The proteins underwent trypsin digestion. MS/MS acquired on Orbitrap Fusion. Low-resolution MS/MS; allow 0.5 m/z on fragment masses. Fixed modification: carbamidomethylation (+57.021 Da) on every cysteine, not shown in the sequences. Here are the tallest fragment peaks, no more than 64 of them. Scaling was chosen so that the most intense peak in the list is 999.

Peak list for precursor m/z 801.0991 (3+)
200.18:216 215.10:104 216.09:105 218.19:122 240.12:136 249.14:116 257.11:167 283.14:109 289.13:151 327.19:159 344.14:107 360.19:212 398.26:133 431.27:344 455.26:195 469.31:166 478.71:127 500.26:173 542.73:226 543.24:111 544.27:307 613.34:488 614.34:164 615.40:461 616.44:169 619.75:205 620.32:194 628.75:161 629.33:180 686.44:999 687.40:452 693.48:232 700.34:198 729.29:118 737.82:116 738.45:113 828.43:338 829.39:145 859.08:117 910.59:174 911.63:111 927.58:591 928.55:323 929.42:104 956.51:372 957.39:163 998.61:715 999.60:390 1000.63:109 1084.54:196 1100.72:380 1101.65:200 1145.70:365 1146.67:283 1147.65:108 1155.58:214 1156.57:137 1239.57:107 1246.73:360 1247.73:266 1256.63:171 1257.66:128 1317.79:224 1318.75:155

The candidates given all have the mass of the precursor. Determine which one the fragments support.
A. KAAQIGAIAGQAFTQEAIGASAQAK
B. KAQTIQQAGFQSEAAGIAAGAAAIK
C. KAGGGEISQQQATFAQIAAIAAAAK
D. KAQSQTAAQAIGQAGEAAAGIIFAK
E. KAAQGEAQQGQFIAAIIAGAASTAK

C; KAGGGEISQQQATFAQIAAIAAAAK.

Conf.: confident
Fragment matches:
mz,ion
686.44,y8
998.61,y11
927.58,y10
613.34,b7
615.40,y7
687.40,y8+i
999.60,y11+i
956.51,b10
1145.70,y12
1246.73,y13
431.27,y5
828.43,b9
928.55,y10+i
544.27,y6
1146.67,y12+i
1247.73,y13+i
693.48,b14-H2O^2
542.73,b11^2
1317.79,y14
200.18,b2
1155.58,b12
360.19,y4
700.34,b8
1084.54,b11
910.59,y10-NH3
500.26,b6
1256.63,b13
616.44,y7+i
257.11,b3
614.34,b7+i
957.39,b10+i
628.75,b13^2
1318.75,y14+i
289.13,y3
829.39,b9+i
1156.57,b12+i
240.12,b3-NH3
1257.66,b13+i
478.71,b10^2
218.19,y2
737.82,b15^2
911.63,y10-NH3+i